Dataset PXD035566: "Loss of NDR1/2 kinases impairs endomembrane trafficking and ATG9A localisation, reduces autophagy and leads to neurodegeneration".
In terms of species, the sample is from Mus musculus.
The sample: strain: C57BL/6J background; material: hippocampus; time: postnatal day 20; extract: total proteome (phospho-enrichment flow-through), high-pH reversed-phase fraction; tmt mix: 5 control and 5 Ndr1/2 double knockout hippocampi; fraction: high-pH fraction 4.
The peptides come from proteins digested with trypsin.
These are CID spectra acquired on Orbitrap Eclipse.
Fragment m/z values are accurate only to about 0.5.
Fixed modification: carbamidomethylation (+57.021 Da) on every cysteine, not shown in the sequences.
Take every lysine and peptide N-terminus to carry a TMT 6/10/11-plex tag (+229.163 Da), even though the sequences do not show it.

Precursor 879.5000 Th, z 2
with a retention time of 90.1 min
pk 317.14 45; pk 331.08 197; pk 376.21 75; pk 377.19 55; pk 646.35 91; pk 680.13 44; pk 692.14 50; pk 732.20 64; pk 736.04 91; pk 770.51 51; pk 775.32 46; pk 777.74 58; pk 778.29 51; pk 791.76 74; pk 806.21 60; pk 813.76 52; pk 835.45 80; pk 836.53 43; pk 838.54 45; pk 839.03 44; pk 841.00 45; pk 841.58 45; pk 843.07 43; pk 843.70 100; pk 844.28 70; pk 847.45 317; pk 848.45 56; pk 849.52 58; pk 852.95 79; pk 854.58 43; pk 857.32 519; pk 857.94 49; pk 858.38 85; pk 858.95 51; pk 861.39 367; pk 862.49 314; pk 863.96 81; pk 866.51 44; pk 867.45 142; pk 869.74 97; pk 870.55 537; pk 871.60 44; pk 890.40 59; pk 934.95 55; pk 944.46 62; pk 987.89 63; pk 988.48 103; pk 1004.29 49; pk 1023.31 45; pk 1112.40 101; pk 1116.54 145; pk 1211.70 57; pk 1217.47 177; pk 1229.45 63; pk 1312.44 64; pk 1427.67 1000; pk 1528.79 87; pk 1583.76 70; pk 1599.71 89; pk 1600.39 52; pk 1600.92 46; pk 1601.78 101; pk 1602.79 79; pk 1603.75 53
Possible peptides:
1. TPITQVNEVTGTLR - near certain, 99%
Modified residues: only the fixed ones
Formula: C73[13C]4H133N20[15N]O25
Theoretical neutral mass: 1756.9886 Da
Share of listed intensity explained: 37%
Backbone bonds with an ion: 8 of 13
Protein: Large ribosomal subunit protein mL49 (Mrpl49, Q9CQ40)
Taxon: Mus musculus
Measured neutral mass: 1756.985 Da
Residues the ladder does not order: P2-I3, V6-N7, T10-L13
Peak labels: 1427.67 is y13, 870.55 is parent-H2O(2+), 331.08 is b1, 1217.47 is y11, 1116.54 is y10, 988.48 is y9, 1112.40 is b8, 646.35 is y6, 1583.76 is b13, 1211.70 is b9, 770.51 is b5, 775.32 is y7, 841.58 is a6